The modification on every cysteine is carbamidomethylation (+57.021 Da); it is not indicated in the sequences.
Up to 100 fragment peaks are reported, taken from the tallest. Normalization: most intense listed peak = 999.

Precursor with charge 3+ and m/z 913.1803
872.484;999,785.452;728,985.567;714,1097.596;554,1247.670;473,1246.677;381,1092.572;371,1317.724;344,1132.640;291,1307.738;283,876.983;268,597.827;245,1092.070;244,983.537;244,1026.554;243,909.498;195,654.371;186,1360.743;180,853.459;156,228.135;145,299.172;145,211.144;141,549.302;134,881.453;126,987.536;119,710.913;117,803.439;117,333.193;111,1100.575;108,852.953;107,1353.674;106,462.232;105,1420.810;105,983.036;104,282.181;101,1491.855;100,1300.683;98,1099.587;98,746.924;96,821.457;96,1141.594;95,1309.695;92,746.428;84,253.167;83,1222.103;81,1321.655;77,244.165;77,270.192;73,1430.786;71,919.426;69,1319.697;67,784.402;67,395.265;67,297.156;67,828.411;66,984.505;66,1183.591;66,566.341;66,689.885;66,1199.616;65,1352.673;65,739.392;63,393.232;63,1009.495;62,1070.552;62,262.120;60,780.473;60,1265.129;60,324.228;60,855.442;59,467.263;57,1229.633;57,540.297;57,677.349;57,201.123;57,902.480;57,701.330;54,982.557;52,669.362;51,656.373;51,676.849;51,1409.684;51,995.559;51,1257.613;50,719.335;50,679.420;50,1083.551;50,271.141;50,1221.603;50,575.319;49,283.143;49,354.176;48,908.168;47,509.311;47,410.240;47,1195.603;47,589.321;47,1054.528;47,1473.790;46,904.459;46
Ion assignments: 201.123 -> int LS; 211.144 -> int PL; 253.167 -> b(2)-NH3; 262.120 -> int NF; 270.192 -> b(2); 297.156 -> int PAQ; 324.228 -> int PLL; 333.193 -> y(3); 393.232 -> y(7)++; 395.265 -> int PLLA; 410.240 -> int PAQL; 462.232 -> y(4); 509.311 -> int PLLAN; 540.297 -> b(10)-H2O++; 549.302 -> b(10)++; 566.341 -> b(5); 575.319 -> y(5); 589.321 -> b(11)-NH3++; 597.827 -> b(11)++; 654.371 -> b(12)++; 656.373 -> int PLLANF; 679.420 -> b(6); 710.913 -> b(13)++; 746.428 -> b(14)++; 746.924 -> b(14)++ isotope; 780.473 -> b(7); 785.452 -> y(7); 872.484 -> y(8); 876.983 -> b(16)++; 982.557 -> b(9); 985.567 -> y(9); 1097.596 -> b(10); 1132.640 -> y(10); 1246.677 -> y(11); 1247.670 -> y(11) isotope; 1300.683 -> y(12)-NH3; 1307.738 -> b(12); 1317.724 -> y(12); 1420.810 -> b(13); 1430.786 -> y(13); 1491.855 -> b(14)
Top candidate: IRPAQLTTTDPLLANFLSPLLEGTR
Estimated confidence: 0.99
Mods: none | Intensity explained: 59% | Taxon: Ectocarpus siliculosus
Probable co-eluting peptide: INAFDASIGTESCVMSFIVQRPITEPGFYLER (4+), giving 228.135 -> b(2); 299.172 -> b(3); 719.335 -> b(7); 784.402 -> y(6); 881.453 -> y(7)

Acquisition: Sample origin: Ectocarpus siliculosus. Experimental condition: strain: Ec32; material: histones from isolated nuclei; extract: acid-extracted histones, SDS-PAGE gel band, protease digest. The enzyme used for digestion was trypsin. The measurements used Q Exactive HF-X as the mass spectrometer and HCD for fragmentation.